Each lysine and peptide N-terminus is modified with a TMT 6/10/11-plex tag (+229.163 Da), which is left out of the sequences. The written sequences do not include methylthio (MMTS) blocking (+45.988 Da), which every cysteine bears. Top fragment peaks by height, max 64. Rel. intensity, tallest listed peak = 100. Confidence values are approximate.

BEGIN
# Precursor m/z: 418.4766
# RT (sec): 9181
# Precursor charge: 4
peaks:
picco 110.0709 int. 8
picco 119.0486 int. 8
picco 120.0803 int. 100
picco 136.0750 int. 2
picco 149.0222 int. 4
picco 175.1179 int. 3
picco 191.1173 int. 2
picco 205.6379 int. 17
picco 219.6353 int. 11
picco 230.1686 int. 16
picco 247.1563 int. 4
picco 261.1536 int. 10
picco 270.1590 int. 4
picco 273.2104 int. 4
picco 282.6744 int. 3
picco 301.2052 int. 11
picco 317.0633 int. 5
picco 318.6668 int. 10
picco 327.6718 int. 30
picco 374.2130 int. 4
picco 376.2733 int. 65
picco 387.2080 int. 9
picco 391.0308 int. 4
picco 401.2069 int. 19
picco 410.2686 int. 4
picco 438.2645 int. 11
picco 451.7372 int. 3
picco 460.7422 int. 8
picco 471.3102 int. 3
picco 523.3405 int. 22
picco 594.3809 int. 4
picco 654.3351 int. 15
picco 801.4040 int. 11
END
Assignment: AHTDFFEAFK, probability 0.99
Modifications: only the fixed ones
Monoisotopic mass: 1669.8870 Da
Precursor mass error: -5.8 ppm
Explained intensity: 82%
Bond coverage: 8 of 9
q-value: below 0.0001
Observed mass: 1669.877 Da
Peak labels:
mz,ion
110.0709,immonium H
120.0803,immonium F
219.6353,b_2(2+)
230.1686,whole tag
261.1536,b_3-H2O(2+)
270.1590,b_3(2+)
273.2104,a_1
301.2052,b_1
318.6668,b_4-H2O(2+)
327.6718,b_4(2+)
376.2733,y_1
401.2069,b_5(2+)
410.2686,a_2
438.2645,b_2
523.3405,y_2
594.3809,y_3
654.3351,b_4
801.4040,b_5

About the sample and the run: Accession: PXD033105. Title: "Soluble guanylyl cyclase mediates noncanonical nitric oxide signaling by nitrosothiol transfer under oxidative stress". Species in the dataset: Mus musculus and Rattus norvegicus. For digestion, trypsin was used. Instrument = Q Exactive HF.